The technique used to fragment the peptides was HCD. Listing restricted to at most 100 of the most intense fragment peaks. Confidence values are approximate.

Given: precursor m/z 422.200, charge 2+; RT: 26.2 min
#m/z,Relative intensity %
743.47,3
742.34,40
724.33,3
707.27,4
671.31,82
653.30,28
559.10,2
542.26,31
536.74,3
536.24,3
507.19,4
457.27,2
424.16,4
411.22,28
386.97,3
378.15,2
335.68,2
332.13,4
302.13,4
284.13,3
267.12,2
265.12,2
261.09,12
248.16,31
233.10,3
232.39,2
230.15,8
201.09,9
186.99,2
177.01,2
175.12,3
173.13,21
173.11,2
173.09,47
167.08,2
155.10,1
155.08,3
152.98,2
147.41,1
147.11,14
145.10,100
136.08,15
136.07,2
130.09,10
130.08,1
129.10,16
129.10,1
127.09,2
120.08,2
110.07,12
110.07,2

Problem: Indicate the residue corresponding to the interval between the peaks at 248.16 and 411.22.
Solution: With a residue mass of 163.06, tyrosine (Y) matches the gap of 163.06.

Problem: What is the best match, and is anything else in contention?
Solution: TAEMYTK
Reliability: 99%

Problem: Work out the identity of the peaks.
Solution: a2 145.10, y5 671.31, b2 173.09, y6 742.34, y2 248.16, y4 542.26, y5-H2O 653.30, y3 411.22, y1-H2O 129.10, Y immonium 136.08, y1 147.11, internal-EM 261.09, y1-NH3 130.09, internal-AE 201.09, y2-H2O 230.15, b3 302.13, internal-AEM 332.13, b2-H2O 155.08, y6-H2O 724.33, b3-H2O 284.13, internal-EM-CO 233.10, internal-YT 265.12

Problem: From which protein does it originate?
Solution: Ribosyldihydronicotinamide dehydrogenase [quinone] (NQO2, P16083), residues 152 to 158.

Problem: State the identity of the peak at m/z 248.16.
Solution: Peak at m/z 248.16, assigned y2: the last 2 residues (TK), charge 1+.

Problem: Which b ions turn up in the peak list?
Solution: b2 and b3.